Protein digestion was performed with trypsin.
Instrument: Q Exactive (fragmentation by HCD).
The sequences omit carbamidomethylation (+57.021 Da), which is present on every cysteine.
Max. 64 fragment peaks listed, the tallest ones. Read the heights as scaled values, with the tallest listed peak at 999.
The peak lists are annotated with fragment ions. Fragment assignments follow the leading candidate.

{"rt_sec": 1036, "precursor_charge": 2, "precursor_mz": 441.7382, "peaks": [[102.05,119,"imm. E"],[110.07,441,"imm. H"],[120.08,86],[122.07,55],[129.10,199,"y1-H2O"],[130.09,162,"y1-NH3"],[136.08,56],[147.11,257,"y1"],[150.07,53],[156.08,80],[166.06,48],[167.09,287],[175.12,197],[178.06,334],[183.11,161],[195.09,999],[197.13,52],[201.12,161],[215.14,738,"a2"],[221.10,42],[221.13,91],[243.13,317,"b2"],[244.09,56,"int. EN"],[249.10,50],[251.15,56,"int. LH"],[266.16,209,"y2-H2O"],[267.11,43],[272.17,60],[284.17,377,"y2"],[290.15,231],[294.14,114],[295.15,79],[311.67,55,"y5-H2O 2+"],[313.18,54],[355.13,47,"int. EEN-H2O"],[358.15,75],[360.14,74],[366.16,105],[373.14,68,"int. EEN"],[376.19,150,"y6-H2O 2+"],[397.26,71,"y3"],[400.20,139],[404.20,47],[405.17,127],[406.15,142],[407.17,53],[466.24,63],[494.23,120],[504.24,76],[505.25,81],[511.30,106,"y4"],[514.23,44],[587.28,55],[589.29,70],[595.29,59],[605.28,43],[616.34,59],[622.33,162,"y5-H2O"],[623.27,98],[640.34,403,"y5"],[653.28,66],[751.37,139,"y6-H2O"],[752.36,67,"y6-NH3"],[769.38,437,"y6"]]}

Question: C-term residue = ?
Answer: That is lysine (K).

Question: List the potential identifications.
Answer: LEENLHK
Est. probability: 99%
Lower-ranked matches: none in contention

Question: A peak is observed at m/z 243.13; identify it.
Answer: m/z 243.13, ion b2, the first 2 residues (LE), charge 1+.

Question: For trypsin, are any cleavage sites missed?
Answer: No missed cleavages.

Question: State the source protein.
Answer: 4-hydroxy-2-oxoglutarate aldolase, mitochondrial (HOGA1, Q86XE5, Homo sapiens), residues 57 to 63.

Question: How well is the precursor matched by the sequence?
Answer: The computed m/z is 441.7376; the error is therefore +1.3 ppm.